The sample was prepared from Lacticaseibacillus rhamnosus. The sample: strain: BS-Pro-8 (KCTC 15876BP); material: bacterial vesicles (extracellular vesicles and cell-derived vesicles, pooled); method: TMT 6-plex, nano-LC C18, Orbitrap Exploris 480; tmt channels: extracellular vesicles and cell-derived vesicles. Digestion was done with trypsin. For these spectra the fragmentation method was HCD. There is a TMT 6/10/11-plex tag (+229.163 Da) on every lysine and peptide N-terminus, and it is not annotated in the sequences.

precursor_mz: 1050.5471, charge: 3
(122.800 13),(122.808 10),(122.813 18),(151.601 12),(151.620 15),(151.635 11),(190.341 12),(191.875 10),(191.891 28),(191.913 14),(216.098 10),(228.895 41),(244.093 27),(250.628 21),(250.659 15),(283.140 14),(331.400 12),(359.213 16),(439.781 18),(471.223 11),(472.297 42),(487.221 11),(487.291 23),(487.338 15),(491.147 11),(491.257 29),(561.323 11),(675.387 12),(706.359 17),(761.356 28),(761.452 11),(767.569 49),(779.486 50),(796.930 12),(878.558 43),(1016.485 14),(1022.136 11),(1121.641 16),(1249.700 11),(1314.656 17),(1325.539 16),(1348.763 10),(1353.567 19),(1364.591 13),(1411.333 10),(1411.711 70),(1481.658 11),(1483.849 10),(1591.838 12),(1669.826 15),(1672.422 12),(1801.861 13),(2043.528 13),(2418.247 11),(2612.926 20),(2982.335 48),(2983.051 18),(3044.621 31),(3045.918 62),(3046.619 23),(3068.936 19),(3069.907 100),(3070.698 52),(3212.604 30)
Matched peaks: y(12) (1411.71), b(5) (779.49), b(6) (878.56), b(2) (472.30), y(11) (1314.66), y(12)(2+) (706.36), b(1) (359.21), b(8) (1121.64), PGQ internal (283.14), y(8) (1016.49), y(15) (1801.86), b(9) (1249.70), VNEQ internal (471.22), b(10) (1348.76)
Candidate peptides:
1. ELPPLVNEQVNEFPGQINEIQHGYR: 90%
Modified residues: only the fixed ones
Elemental formula: C138[13C]4H218N37[15N]O43
Monoisotopic mass: 3148.6145 Da
Precursor error: +1.6 ppm
Explained intensity: 25%
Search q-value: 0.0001
Source protein: Septation ring formation regulator EzrA (ezrA, A0AAX0K4W2)
Protein's organism: Lacticaseibacillus rhamnosus
Precursor neutral mass: 3148.619 Da